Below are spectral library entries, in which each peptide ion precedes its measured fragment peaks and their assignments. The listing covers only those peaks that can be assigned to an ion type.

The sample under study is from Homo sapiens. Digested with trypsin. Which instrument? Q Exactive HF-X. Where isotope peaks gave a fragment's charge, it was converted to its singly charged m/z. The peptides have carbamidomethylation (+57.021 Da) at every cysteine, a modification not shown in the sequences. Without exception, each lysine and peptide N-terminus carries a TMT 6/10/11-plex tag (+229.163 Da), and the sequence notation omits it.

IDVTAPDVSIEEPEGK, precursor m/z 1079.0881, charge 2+
{213.087, 7%} = int. PD
{230.170, 80%} = cleaved tag
{284.124, 3%} = int. APD
{312.155, 7%} = int. PDV
{315.259, 22%} = a1
{343.254, 28%} = b1
{376.275, 15%} = y1
{399.187, 5%} = int. PDVS
{433.297, 45%} = y2
{458.281, 100%} = b2
{529.354, 11%} = a3
{557.349, 35%} = b3
{562.340, 3%} = y3
{630.402, 7%} = a4
{640.385, 11%} = b4-H2O
{641.315, 2%} = int. PDVSIE
{658.397, 46%} = b4
{659.393, 95%} = y4
{701.439, 11%} = a5
{711.424, 12%} = b5-H2O
{729.434, 46%} = b5
{770.424, 7%} = y5-H2O
{788.435, 16%} = y5
{899.467, 3%} = y6-H2O
{917.478, 15%} = y6
{941.514, 22%} = b7
{1030.562, 7%} = y7
{1040.583, 7%} = b8
{1109.604, 3%} = b9-H2O
{1117.594, 14%} = y8
{1127.615, 8%} = b9
{1216.662, 12%} = y9
{1240.698, 3%} = b10
{1331.690, 2%} = y10
{1369.740, 6%} = b11
{1410.732, 3%} = y11-H2O
{1428.741, 29%} = y11
{1498.780, 16%} = b12
{1600.827, 7%} = y13
{1699.893, 3%} = y14
{1814.924, 3%} = y15
{2157.171, 53%} = precursor
Certainty: almost certain, 99%

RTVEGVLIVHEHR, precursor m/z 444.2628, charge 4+
{102.055, 4%} = imm E
{110.071, 75%} = imm H
{112.087, 4%} = imm R-NH3
{157.108, 2%} = y1-H2O
{158.092, 4%} = y1-NH3
{175.119, 25%} = y1
{230.171, 26%} = cleaved tag
{239.114, 2%} = int. HE-CO
{249.098, 3%} = int. HE-H2O
{267.109, 6%} = int. HE
{294.167, 3%} = y2-H2O
{295.151, 4%} = y2-NH3
{312.178, 27%} = y2
{339.177, 3%} = y5^2
{441.221, 16%} = y3
{578.279, 41%} = y4
{677.347, 12%} = y5
{772.450, 18%} = b5
{790.430, 2%} = y6
{843.524, 46%} = a6
{871.520, 74%} = b6
{956.609, 23%} = a7
{984.604, 100%} = b7
{1097.688, 15%} = b8
{1196.756, 4%} = b9
Certainty: almost certain, 99%

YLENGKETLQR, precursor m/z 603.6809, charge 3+
{101.071, 1%} = imm Q
{102.055, 2%} = imm E
{112.087, 2%} = imm R-NH3
{136.076, 2%} = imm Y
{158.093, 2%} = y1-NH3
{175.119, 14%} = y1
{230.170, 24%} = cleaved tag
{286.151, 3%} = y2-NH3
{303.178, 1%} = y2
{365.239, 4%} = a1
{393.234, 8%} = b1
{416.262, 1%} = y3
{506.318, 5%} = b2
{517.309, 5%} = y4
{635.361, 5%} = b3
{749.404, 2%} = b4
{806.424, 1%} = b5
{1060.633, 2%} = y7
{1135.690, 2%} = a6
{1146.656, 2%} = b6-NH3
{1157.649, 2%} = y8-NH3
{1163.684, 6%} = b6
{1174.674, 7%} = y8
{1264.731, 3%} = a7
{1292.727, 10%} = b7
{1303.717, 3%} = y9
{1365.779, 4%} = a8
{1375.764, 4%} = b8-H2O
{1393.775, 9%} = b8
{1416.803, 8%} = y10
{1478.865, 4%} = a9
{1506.859, 4%} = b9
{1809.029, 100%} = precursor
Certainty: almost certain, 99%